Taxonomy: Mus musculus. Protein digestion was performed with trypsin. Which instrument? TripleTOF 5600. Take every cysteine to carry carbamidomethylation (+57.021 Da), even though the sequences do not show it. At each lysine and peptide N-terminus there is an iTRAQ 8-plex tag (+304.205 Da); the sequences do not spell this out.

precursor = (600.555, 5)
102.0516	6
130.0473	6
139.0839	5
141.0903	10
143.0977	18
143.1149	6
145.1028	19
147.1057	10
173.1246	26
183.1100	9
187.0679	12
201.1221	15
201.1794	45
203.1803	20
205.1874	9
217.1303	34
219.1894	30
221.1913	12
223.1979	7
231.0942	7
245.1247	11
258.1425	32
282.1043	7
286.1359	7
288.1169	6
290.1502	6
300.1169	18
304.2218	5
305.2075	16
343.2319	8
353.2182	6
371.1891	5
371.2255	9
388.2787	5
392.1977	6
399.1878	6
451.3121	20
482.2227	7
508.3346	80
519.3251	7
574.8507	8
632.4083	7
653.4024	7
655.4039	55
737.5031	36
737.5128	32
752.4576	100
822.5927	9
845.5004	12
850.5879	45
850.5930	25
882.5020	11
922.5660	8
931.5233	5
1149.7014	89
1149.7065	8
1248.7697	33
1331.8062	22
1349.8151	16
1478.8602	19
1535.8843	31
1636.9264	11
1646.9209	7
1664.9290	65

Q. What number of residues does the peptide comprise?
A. 20 amino acid residues.

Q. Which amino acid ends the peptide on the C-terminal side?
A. K (lysine).

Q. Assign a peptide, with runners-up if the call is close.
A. KLPSDVTEGEVISLGLPFGK
P(correct): 99%
Other candidates: nothing close

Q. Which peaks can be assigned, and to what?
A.
183.1100: internal-VT-H2O
201.1221: internal-VT
231.0942: internal-TE
258.1425: internal-SLG
286.1359: internal-GEV
288.1169: internal-TEG
300.1169: internal-PSD
371.2255: internal-ISLG
399.1878: internal-PSDV
451.3121: y1
508.3346: y2
655.4039: y3
737.5128: b1
752.4576: y4
822.5927: a2
850.5930: b2
882.5020: b11^2+
922.5660: y6
1149.7065: b5
1248.7697: b6
1331.8062: b7-H2O
1349.8151: b7
1478.8602: b8
1535.8843: b9
1636.9264: a10
1646.9209: b10-H2O
1664.9290: b10

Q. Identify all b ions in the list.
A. b1, b2, b5, b6, b7, b8, b9, b10 and b11.

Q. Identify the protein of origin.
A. Polypyrimidine tract-binding protein 1 (Ptbp1, P17225), residues 64 to 83.

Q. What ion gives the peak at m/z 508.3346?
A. mz=508.3346; ion=y2; description=the last 2 residues (GK), charge 1+